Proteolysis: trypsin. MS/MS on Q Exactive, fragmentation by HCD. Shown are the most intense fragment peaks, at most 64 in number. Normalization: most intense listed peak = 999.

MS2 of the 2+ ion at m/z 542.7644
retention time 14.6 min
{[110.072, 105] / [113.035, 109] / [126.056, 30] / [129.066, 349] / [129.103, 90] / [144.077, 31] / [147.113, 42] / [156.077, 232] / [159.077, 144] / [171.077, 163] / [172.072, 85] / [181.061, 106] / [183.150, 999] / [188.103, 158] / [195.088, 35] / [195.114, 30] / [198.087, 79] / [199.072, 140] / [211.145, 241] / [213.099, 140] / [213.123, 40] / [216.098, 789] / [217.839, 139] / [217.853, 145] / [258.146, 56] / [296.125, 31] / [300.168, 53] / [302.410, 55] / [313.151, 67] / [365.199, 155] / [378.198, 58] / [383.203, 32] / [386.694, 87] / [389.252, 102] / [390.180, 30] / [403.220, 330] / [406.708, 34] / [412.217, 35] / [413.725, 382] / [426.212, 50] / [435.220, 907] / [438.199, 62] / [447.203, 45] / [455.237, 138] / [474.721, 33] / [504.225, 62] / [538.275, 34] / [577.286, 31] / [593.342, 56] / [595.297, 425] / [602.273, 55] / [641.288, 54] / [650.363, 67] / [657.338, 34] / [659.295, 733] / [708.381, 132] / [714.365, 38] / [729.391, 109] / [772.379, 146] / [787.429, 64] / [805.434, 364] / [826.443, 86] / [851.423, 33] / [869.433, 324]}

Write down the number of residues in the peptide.
9 residues in total.

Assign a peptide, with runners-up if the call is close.
TNPIGM[Oxidation]K[GG]GH
P(correct): 0.99

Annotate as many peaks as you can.
183.150 internal PI-CO, 435.220 y7^2, 216.098 b2, 659.295 y5, 595.297 y5-CH4SO, 805.434 y7-CH4SO, 403.220 y7-CH4SO^2, 869.433 y7, 211.145 internal PI, 156.077 y1, 188.103 a2, 772.379 y6, 199.072 b2-NH3, 213.099 y2, 455.237 y3, 708.381 y6-CH4SO, 110.072 imm H, 386.694 y6^2, 198.087 b2-H2O, 313.151 b3, 504.225 internal GM[Oxidation]K[GG]G, 602.273 y4, 300.168 internal K[GG]G, 447.203 internal GM[Oxidation]K[GG], 714.365 internal PIGM[Oxidation]K[GG]G, 195.088 y2-H2O, 538.275 y4-CH4SO, 657.338 internal PIGM[Oxidation]K[GG], 296.125 b3-NH3, 390.180 internal M[Oxidation]K[GG]

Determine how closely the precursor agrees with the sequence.
The expected m/z is 542.7638, making the error +1.0 ppm.

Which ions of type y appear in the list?
y1, y2, y3, y4, y5, y6 and y7.